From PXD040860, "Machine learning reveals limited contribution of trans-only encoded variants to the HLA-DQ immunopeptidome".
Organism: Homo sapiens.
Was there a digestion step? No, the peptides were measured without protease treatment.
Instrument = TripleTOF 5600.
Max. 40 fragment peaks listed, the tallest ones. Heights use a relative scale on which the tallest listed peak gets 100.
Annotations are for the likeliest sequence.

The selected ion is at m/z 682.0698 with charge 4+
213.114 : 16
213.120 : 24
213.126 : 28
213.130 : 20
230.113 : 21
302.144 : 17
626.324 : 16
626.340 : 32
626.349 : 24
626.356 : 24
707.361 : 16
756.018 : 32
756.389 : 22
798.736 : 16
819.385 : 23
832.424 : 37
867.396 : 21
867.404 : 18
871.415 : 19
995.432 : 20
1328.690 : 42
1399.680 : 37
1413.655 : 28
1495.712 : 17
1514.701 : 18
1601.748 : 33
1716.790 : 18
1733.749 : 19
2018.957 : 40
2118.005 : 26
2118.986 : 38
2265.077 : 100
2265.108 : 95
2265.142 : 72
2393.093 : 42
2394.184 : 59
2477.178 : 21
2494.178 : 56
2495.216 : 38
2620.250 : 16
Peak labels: 230.113 AAS internal, 302.144 y2, 626.340 y5, 756.018 y19³⁺, 798.736 y20³⁺, 832.424 y21³⁺, 1328.690 y11, 1399.680 y12, 1514.701 y13, 1601.748 y14, 1716.790 y15, 2118.986 y18, 2394.184 y20, 2477.178 y21-H2O, 2495.216 y21
Call: DDTQFVRFDSDAASQRMEPRAPW (prob. 0.99)
Calculated monoisotopic mass: 2724.2351 Da; Share of listed intensity explained: 36%; Neutral mass: 2724.250 Da; Stretches of unproven order: V6-F8, A13-E18, P19-A21, P22-W23